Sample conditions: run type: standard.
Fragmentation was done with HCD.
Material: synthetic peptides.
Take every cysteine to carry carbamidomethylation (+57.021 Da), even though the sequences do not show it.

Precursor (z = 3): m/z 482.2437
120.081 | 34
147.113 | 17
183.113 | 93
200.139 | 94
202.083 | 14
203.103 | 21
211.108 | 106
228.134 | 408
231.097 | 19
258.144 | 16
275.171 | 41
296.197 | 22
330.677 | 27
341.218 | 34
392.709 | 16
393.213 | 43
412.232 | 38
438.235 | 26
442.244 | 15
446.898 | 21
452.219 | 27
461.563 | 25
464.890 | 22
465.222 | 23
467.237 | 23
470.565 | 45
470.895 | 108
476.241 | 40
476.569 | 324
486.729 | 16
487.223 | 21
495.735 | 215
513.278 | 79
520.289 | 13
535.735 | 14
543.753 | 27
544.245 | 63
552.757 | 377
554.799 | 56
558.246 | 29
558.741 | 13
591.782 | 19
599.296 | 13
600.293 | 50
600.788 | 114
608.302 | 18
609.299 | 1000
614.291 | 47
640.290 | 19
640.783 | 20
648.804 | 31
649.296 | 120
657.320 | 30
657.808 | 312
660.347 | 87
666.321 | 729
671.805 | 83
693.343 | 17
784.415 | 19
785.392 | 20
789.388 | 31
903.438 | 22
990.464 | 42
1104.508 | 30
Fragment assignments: y1 +K = 147.113, y2 +Q = 275.171, y3 +H = 412.232, y4 +T = 513.278, y5 +F = 660.347, y5 2+ = 330.677, y6 +E = 789.388, y7 +N = 903.438, y7 2+ = 452.219, y8 +S = 990.464, y8 2+ = 495.735, y9 +N = 1104.508, y9 2+ = 552.757, y10 2+ +L = 609.299, y11 2+ +N = 666.321, b2 +LN = 228.134, b3 +L = 341.218, y2-NH3 = 258.144, y8-H2O 2+ = 486.729, y8-NH3 2+ = 487.223, y9-H2O 2+ = 543.753, y9-NH3 2+ = 544.245, y10-H2O 2+ = 600.293, y10-NH3 2+ = 600.788, y11-H2O 2+ = 657.320, y11-NH3 2+ = 657.808, b2-NH3 = 211.108, b4-NH3 = 438.235, a2 = 200.139, precursor-H2O 3+ = 476.241, precursor-NH3 3+ = 476.569, NS internal = 202.083, imm(F) = 120.081
Top candidate: LNLNSNEFTHQK - 0.99
Mods: none
Molecular formula: C62H97N19O21
Theoretical neutral mass: 1443.7106 Da
Error: -0.9 ppm
Matched intensity: 81%
Bonds covered: 11 of 11
Measured neutral mass: 1443.709 Da